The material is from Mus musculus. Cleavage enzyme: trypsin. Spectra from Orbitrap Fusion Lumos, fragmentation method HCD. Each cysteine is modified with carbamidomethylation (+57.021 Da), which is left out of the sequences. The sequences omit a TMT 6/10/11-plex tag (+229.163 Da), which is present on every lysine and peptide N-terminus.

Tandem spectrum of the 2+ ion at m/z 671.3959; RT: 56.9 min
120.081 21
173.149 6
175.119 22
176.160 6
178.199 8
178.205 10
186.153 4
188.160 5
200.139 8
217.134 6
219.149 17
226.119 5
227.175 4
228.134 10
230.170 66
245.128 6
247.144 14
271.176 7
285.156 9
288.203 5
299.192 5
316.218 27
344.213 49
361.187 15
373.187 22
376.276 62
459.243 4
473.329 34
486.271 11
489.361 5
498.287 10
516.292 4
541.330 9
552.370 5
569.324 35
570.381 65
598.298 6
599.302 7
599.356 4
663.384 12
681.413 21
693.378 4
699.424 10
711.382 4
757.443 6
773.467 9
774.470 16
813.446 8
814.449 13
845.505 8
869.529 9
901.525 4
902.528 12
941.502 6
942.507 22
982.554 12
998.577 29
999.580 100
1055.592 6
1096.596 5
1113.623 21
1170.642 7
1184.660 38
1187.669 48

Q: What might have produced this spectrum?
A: NPGAPFQIIR (confidence 99%)

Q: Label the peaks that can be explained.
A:
whole tag 230.170
b1+ 344.213
b4+ 569.324
y9+ 998.577
a1+ 316.218
y1+ 175.119
int PFQ 373.187
immonium F 120.081
int PFQI 486.271
b3+ 498.287
a4+ 541.330
y6+ 773.467
b6+ 813.446
y2-NH3+ 271.176
int PGAPFQ 598.298
b7+ 941.502
int PGA 226.119
y2+ 288.203
int PFQII 599.356
y8+ 901.525

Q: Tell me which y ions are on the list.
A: y1, y2, y6, y8 and y9.

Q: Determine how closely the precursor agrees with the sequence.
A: The computed m/z is 671.3957; the error is therefore +0.4 ppm.